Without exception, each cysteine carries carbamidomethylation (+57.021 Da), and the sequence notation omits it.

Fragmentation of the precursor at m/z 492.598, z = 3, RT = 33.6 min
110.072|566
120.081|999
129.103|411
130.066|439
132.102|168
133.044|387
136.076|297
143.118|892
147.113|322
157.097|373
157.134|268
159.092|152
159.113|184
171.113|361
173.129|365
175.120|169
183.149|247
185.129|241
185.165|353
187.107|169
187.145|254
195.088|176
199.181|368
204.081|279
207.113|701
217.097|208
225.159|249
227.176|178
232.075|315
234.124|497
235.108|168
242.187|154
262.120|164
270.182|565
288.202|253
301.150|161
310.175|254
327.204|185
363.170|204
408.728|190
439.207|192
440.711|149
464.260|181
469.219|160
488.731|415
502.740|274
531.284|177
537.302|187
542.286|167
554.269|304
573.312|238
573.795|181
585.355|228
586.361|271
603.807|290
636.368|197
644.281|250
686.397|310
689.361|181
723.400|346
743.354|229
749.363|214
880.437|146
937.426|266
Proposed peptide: VGIVGIGHVGSHCAL - 0.99
Calculated monoisotopic mass: 1474.7715 Da; Intensity explained: 27%; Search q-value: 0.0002; Observed mass: 1474.772 Da; Order not shown by the fragments: V1-G2, G5-I6, G10-H12, C13-A14
Interpreted peaks:
132.102	y1
363.170	y3
644.281	y6
743.354	y7
440.711	y8++
937.426	y9
469.219	y9++
554.269	y11++
603.807	y12++
157.097	b2
270.182	b3
185.129	y2-H2O
129.103	a2
242.187	a3
327.204	int GIVG
110.072	imm H
133.044	imm C(cam)

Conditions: Protein digestion was performed with trypsin. These are HCD spectra acquired on Q Exactive HF.